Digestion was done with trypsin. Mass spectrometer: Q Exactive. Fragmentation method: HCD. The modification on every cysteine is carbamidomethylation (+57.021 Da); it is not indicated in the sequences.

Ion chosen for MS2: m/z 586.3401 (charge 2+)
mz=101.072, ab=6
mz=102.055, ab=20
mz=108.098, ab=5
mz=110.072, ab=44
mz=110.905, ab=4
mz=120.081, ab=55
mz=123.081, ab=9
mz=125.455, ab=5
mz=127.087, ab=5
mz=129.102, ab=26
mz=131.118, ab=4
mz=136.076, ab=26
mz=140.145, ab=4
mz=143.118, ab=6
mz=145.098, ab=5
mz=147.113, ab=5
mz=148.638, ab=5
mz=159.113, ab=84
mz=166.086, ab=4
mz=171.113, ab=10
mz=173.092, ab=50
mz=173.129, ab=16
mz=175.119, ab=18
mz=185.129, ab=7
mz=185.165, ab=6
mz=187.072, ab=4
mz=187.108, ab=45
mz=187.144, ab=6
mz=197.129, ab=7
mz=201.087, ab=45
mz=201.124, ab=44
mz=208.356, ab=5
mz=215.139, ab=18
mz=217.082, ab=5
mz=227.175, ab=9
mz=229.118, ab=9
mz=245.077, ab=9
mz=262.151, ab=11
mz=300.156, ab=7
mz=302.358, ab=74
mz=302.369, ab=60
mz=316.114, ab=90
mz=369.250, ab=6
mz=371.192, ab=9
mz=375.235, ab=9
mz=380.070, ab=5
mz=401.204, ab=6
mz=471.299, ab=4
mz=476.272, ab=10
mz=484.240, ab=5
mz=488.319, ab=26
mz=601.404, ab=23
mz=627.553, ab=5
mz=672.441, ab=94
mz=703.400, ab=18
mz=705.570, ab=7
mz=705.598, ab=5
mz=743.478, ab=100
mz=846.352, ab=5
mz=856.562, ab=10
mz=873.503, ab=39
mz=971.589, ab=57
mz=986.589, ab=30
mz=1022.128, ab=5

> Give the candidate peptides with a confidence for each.
AEDIAALIISR (confidence 99%)

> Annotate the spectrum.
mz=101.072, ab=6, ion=n/a
mz=102.055, ab=20, ion=E immonium
mz=108.098, ab=5, ion=n/a
mz=110.072, ab=44, ion=n/a
mz=110.905, ab=4, ion=n/a
mz=120.081, ab=55, ion=n/a
mz=123.081, ab=9, ion=n/a
mz=125.455, ab=5, ion=n/a
mz=127.087, ab=5, ion=n/a
mz=129.102, ab=26, ion=n/a
mz=131.118, ab=4, ion=n/a
mz=136.076, ab=26, ion=n/a
mz=140.145, ab=4, ion=n/a
mz=143.118, ab=6, ion=n/a
mz=145.098, ab=5, ion=n/a
mz=147.113, ab=5, ion=n/a
mz=148.638, ab=5, ion=n/a
mz=159.113, ab=84, ion=n/a
mz=166.086, ab=4, ion=n/a
mz=171.113, ab=10, ion=n/a
mz=173.092, ab=50, ion=a(2)
mz=173.129, ab=16, ion=n/a
mz=175.119, ab=18, ion=y(1)
mz=185.129, ab=7, ion=n/a
mz=185.165, ab=6, ion=n/a
mz=187.072, ab=4, ion=n/a
mz=187.108, ab=45, ion=n/a
mz=187.144, ab=6, ion=n/a
mz=197.129, ab=7, ion=n/a
mz=201.087, ab=45, ion=b(2)
mz=201.124, ab=44, ion=n/a
mz=208.356, ab=5, ion=n/a
mz=215.139, ab=18, ion=n/a
mz=217.082, ab=5, ion=n/a
mz=227.175, ab=9, ion=n/a
mz=229.118, ab=9, ion=n/a
mz=245.077, ab=9, ion=n/a
mz=262.151, ab=11, ion=y(2)
mz=300.156, ab=7, ion=DIA internal
mz=302.358, ab=74, ion=n/a
mz=302.369, ab=60, ion=n/a
mz=316.114, ab=90, ion=b(3)
mz=369.250, ab=6, ion=IAAL internal
mz=371.192, ab=9, ion=DIAA internal
mz=375.235, ab=9, ion=y(3)
mz=380.070, ab=5, ion=n/a
mz=401.204, ab=6, ion=n/a
mz=471.299, ab=4, ion=n/a
mz=476.272, ab=10, ion=n/a
mz=484.240, ab=5, ion=n/a
mz=488.319, ab=26, ion=y(4)
mz=601.404, ab=23, ion=y(5)
mz=627.553, ab=5, ion=n/a
mz=672.441, ab=94, ion=y(6)
mz=703.400, ab=18, ion=n/a
mz=705.570, ab=7, ion=n/a
mz=705.598, ab=5, ion=n/a
mz=743.478, ab=100, ion=y(7)
mz=846.352, ab=5, ion=n/a
mz=856.562, ab=10, ion=y(8)
mz=873.503, ab=39, ion=n/a
mz=971.589, ab=57, ion=y(9)
mz=986.589, ab=30, ion=n/a
mz=1022.128, ab=5, ion=n/a

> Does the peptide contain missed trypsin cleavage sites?
Missed sites: 0.